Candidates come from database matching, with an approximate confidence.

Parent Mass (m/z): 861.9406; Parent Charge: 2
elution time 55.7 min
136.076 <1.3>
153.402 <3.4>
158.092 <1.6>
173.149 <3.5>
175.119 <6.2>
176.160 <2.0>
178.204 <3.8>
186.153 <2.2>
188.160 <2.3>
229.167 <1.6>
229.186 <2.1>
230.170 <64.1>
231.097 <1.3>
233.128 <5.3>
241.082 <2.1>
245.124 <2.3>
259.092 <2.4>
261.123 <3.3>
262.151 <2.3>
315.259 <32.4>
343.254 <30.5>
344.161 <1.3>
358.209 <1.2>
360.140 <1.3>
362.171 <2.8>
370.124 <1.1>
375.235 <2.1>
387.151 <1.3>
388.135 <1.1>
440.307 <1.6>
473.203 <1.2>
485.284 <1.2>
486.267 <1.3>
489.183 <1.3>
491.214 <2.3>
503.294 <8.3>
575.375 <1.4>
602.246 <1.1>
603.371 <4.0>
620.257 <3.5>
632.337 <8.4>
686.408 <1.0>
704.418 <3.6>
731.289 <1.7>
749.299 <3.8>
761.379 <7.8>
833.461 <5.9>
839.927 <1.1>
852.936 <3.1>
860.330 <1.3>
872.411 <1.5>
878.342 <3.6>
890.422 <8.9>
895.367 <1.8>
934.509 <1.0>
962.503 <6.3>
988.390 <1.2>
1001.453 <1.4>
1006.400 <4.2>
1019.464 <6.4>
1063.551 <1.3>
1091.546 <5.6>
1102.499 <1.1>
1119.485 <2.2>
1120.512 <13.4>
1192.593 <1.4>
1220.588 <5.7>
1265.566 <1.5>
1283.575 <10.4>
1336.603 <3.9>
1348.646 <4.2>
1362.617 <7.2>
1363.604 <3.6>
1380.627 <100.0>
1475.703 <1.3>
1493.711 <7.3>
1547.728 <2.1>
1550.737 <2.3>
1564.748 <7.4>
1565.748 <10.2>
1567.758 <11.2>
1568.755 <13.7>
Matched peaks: {"175.119": "y(1)", "262.151": "y(2)", "375.235": "y(3)", "503.294": "y(4)", "632.337": "y(5)", "761.379": "y(6)", "890.422": "y(7)", "1019.464": "y(8)", "1120.512": "y(9)", "1283.575": "y(10)", "1380.627": "y(11)", "343.254": "b(1)", "440.307": "b(2)", "603.371": "b(3)", "704.418": "b(4)", "833.461": "b(5)", "962.503": "b(6)", "1091.546": "b(7)", "1220.588": "b(8)", "1348.646": "b(9)", "158.092": "y(1)-17", "245.124": "y(2)-17", "358.209": "y(3)-17", "485.284": "y(4)-18", "486.267": "y(4)-17", "872.411": "y(7)-18", "1001.453": "y(8)-18", "1102.499": "y(9)-18", "1265.566": "y(10)-18", "1362.617": "y(11)-18", "1363.604": "y(11)-17", "686.408": "b(4)-18", "315.259": "a(1)", "575.375": "a(3)", "934.509": "a(6)", "1063.551": "a(7)", "1192.593": "a(8)", "852.936": "precursor-18^2", "231.097": "int TE", "233.128": "int PY-28", "241.082": "int EE-18", "259.092": "int EE", "261.123": "int PY", "344.161": "int PYT-18", "360.140": "int TEE", "362.171": "int PYT", "370.124": "int EEE-18", "387.151": "int EEQ", "388.135": "int EEE", "489.183": "int TEEE", "491.214": "int PYTE", "620.257": "int PYTEE", "749.299": "int PYTEEE", "136.076": "imm. Y", "230.170": "intact tag"}
Leading candidate: [TMT6plex]-LPYTEEEEQLSR - 99%
Modifications: a TMT 6/10/11-plex tag on the N-terminus; Calculated mass: 1721.8675 Da; Matched intensity: 80%; Cleavages seen: 11 of 11; Protein's organism: Mus musculus; Precursor neutral mass: 1721.867 Da

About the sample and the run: Source organism: Mus musculus. Sample conditions: run type: fraction series; material: liver; genotype: Hlcs floxed; time: 24 h fasted; tmt mix: eGFP-injected control and iCre-injected Hlcs liver knockout; fraction: 21. The proteins were cleaved with trypsin. Spectra from Orbitrap Fusion Lumos, fragmentation method HCD.